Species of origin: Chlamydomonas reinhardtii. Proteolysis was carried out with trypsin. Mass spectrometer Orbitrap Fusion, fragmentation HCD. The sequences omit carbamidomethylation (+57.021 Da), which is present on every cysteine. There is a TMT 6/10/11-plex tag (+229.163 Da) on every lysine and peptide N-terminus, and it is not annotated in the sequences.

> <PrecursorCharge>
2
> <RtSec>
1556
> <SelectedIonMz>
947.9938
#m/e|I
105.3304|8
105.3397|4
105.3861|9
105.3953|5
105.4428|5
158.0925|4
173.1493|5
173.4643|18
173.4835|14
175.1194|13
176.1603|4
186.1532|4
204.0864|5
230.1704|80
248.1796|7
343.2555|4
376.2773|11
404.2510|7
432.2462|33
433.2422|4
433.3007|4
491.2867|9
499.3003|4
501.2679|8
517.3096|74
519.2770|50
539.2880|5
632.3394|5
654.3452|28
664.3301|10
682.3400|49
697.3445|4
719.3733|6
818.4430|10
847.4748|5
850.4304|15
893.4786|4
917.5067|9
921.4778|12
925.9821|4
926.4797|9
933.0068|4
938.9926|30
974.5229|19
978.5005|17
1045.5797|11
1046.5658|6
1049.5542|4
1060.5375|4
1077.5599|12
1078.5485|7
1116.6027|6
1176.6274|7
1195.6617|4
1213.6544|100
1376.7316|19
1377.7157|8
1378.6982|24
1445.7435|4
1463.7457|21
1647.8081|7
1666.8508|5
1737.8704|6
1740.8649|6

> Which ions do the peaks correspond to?
158.0925  y1-NH3
175.1194  y1
230.1704  tag ion
404.2510  a1
432.2462  b1
491.2867  a2
499.3003  y5-H2O
501.2679  b2-H2O
517.3096  y5
519.2770  b2
632.3394  y6
654.3452  a3
664.3301  b3-H2O
682.3400  b3
719.3733  y7
818.4430  y8
850.4304  b5
893.4786  a6
917.5067  y9
921.4778  b6
938.9926  parent-H2O 2+
974.5229  y10
978.5005  b7
1045.5797  y11
1077.5599  b8
1116.6027  y12
1176.6274  b9
1213.6544  y13
1376.7316  y14
1378.6982  b11
1445.7435  y15-H2O
1463.7457  y15

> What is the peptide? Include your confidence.
* W(ox)SYPAAGVVSDATLGR: fairly high, 90%

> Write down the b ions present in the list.
b1, b2, b3, b5, b6, b7, b8, b9 and b11.

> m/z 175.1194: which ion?
At m/z 175.1194 the ion is y1, which denotes the last residue (R), charge 1+.